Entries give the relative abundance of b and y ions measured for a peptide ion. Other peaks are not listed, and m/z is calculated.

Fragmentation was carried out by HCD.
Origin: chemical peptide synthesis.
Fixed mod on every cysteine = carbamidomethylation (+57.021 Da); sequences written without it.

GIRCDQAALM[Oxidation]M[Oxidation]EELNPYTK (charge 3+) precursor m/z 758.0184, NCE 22
• 147.11 130 y_1
• 171.11 20 b_2
• 248.16 200 y_2
• 327.21 40 b_3
• 365.67 10 b_6++
• 401.19 100 b_7++
• 411.22 60 y_3
• 436.71 280 b_8++
• 487.24 20 b_4
• 493.25 250 b_9++
• 508.28 1000 y_4
• 566.77 370 b_10++
• 570.77 200 y_9++
• 602.27 80 b_5
• 622.32 440 y_5
• 640.28 190 b_11++
• 644.28 680 y_10++
• 700.83 470 y_11++
• 704.80 270 b_12++
• 730.33 160 b_6
• 735.40 360 y_6
• 736.34 160 y_12++
• 769.33 330 b_13++
• 771.86 60 y_13++
• 801.37 340 b_7
• 825.87 190 b_14++
• 835.89 10 y_14++
• 864.45 400 y_7
• 872.40 790 b_8
• 882.89 360 b_15++
• 931.42 30 b_16++
• 985.49 570 b_9
• 993.49 380 y_8
• 1012.95 50 b_17++
• 1051.47 30 y_17++
• 1063.47 70 b_18++
• 1132.52 180 b_10
• 1140.52 490 y_9
• 1279.56 20 b_11
• 1287.56 310 y_10
• 1400.64 90 y_11
• 1471.68 20 y_12

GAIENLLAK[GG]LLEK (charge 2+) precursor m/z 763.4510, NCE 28
• 147.11 140 y_1
• 242.15 240 b_3
• 276.16 180 y_2
• 371.19 120 b_4
• 389.24 220 y_3
• 485.24 80 b_5
• 502.32 260 y_4
• 578.36 70 y_9++
• 598.32 290 b_6
• 642.88 200 y_10++
• 699.42 330 y_11++
• 711.40 90 b_7
• 734.94 110 y_12++
• 744.46 440 y_5
• 782.44 80 b_8
• 815.50 810 y_6
• 928.58 1000 y_7
• 1024.58 90 b_9
• 1041.67 190 y_8
• 1137.66 100 b_10
• 1155.71 420 y_9
• 1250.75 120 b_11
• 1284.75 280 y_10
• 1379.79 80 b_12

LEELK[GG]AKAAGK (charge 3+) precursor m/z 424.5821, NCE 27
• 147.11 60 y_1
• 204.13 100 y_2
• 243.13 400 b_2
• 275.17 70 y_3
• 346.21 120 y_4
• 372.18 70 b_3
• 394.24 200 y_7++
• 450.78 360 y_8++
• 474.30 90 y_5
• 485.26 70 b_4
• 515.31 930 y_9++
• 545.34 230 y_6
• 579.83 1000 y_10++
• 787.48 150 y_7
• 900.56 50 y_8

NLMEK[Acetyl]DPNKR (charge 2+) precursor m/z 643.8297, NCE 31
• 175.12 200 y_1
• 228.13 400 b_2
• 359.17 140 b_3
• 400.22 70 y_6++
• 464.75 60 y_7++
• 514.31 1000 y_4
• 530.27 570 y_8++
• 586.81 180 y_9++
• 629.34 220 y_5
• 799.44 340 y_6
• 928.48 530 y_7
• 1059.53 770 y_8

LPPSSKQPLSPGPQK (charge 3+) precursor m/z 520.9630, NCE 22
• 211.14 180 b_2
• 412.24 20 y_8++
• 474.78 20 b_9++
• 518.30 20 b_10++
• 526.30 30 y_5
• 610.36 10 b_6
• 613.33 30 y_6
• 627.35 20 y_12++
• 675.87 1000 y_13++
• 724.40 40 y_14++
• 738.41 10 b_7
• 823.47 30 y_8

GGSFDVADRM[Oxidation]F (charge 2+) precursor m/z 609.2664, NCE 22
• 166.09 60 y_1
• 202.08 90 b_3
• 313.12 70 y_2
• 349.15 60 b_4
• 377.68 10 y_6++
• 453.21 40 b_9++
• 464.18 180 b_5
• 469.22 110 y_3
• 508.73 140 y_8++
• 526.73 170 b_10++
• 552.24 90 y_9++
• 563.25 210 b_6
• 580.76 20 y_10++
• 584.25 310 y_4
• 634.28 70 b_7
• 655.29 1000 y_5
• 749.31 30 b_8
• 754.36 420 y_6
• 869.38 630 y_7
• 905.41 90 b_9
• 1016.45 100 y_8
• 1052.45 50 b_10
• 1103.48 10 y_9

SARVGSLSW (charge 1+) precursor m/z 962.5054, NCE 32
• 159.08 213 b_2
• 205.10 223 y_1
• 292.13 606 y_2
• 315.18 1000 b_3
• 414.25 170 b_4
• 558.30 170 b_6
• 648.34 170 y_6
• 671.38 383 b_7
• 758.42 830 b_8

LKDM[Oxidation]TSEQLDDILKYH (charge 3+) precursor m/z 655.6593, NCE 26
• 156.08 1000 y_1
• 242.19 375 b_2
• 319.14 250 y_2
• 337.21 125 y_5++
• 394.72 188 y_6++
• 411.19 62 b_7++
• 447.24 375 y_3
• 452.23 188 y_7++
• 475.22 250 b_8++
• 508.77 188 y_8++
• 560.32 625 y_4
• 572.80 62 y_9++
• 589.27 125 b_10++
• 605.30 62 b_5
• 637.32 125 y_10++
• 646.79 375 b_11++
• 673.40 188 y_5
• 680.84 125 y_11++
• 692.33 62 b_6
• 731.36 62 y_12++
• 788.43 312 y_6
• 804.88 188 y_13++
• 821.37 250 b_7
• 862.40 812 y_14++
• 903.46 625 y_7
• 905.45 188 b_15++
• 926.44 62 y_15++
• 949.43 375 b_8
• 1016.54 250 y_8
• 1292.57 125 b_11

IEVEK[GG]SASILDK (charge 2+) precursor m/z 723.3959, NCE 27
• 147.11 90 y_1
• 243.13 700 b_2
• 262.14 230 y_2
• 342.20 170 b_3
• 375.22 240 y_3
• 471.24 150 b_4
• 488.28 100 y_8++
• 552.80 130 y_9++
• 575.34 180 y_5
• 602.33 1000 y_10++
• 646.38 170 y_6
• 666.85 290 y_11++
• 713.38 180 b_5
• 733.41 620 y_7
• 800.41 50 b_6
• 871.45 60 b_7
• 958.48 50 b_8
• 975.55 380 y_8
• 1071.57 90 b_9
• 1104.59 460 y_9
• 1184.65 60 b_10
• 1203.66 450 y_10
• 1299.68 40 b_11
• 1332.70 50 y_11